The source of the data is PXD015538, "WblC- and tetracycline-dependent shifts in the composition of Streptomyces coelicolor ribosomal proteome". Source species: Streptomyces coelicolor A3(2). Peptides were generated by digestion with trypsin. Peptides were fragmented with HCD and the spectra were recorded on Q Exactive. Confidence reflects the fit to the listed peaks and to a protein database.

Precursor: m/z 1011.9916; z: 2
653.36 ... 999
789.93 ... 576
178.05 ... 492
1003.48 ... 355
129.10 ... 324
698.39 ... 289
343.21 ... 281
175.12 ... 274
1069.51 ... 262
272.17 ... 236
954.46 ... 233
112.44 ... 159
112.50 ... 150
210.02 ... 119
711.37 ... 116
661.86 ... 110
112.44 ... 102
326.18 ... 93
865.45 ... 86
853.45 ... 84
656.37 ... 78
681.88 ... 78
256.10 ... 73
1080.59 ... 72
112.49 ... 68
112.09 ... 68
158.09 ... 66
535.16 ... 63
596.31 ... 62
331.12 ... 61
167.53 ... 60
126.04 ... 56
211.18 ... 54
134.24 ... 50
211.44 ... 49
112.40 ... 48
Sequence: RVSAPAEAGDSEAAAAPEPAR
Certainty: 90%
Other possibilities: -
Matched intensity: 29%
Backbone bonds with an ion: 5 of 20
Protein match: Ribonuclease E (SCO2599, Q9L1H8)
Location: 209-229
Taxon: Streptomyces coelicolor
Observed mass: 2021.969 Da
Residues the ladder does not order: R1-S3, A4-E7, A8-D10, S11-E12, A13-A20
Annotation:
ion	m/z
y1	175.12
y9	853.45
y11	1069.51
b3	343.21
b7	711.37
b10	954.46
y1-NH3	158.09
b3-NH3	326.18
prec-NH3++	1003.48
imm(R-NH3)	112.09